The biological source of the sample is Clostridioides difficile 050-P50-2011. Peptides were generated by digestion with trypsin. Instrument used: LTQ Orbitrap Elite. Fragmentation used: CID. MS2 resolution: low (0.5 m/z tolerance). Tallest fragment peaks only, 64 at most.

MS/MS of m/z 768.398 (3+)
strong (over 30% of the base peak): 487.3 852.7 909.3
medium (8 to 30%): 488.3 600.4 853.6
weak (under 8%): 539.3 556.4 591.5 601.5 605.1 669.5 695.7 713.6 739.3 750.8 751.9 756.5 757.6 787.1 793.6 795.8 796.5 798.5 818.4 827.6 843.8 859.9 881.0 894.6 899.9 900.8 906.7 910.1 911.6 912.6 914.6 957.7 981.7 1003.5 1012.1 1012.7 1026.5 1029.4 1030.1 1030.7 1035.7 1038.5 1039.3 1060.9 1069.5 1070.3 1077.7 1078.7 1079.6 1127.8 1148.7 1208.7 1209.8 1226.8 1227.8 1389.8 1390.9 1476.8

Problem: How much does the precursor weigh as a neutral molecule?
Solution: The expression (m/z − 1.00728) × 3 evaluates to 2302.172 Da.

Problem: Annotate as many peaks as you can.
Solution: 487.3 (y4), 600.4 (y5 +L), 713.6 (y6 +L), 827.6 (y7 +N), 914.6 (y8 +S), 1077.7 (y9 +Y), 669.5 (b6), 798.5 (b7 +E), 911.6 (b8 +L), 1127.8 (b10 +DT), 1226.8 (b11 +V), 1389.8 (b12 +Y), 1476.8 (b13 +S), 852.7 (b15²⁺ +NL), 909.3 (b16²⁺ +L), 605.1 (b11-H2O²⁺), 787.1 (b14-H2O²⁺), 488.3 (y4 13C), 601.5 (y5 13C), 912.6 (b8 13C), 1078.7 (y9 13C), 1227.8 (b11 13C)

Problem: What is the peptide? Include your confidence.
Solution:
1) NIAQELELDTVYSNLLPNEK (0.99)

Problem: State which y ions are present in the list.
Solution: y4, y5, y6, y7, y8 and y9.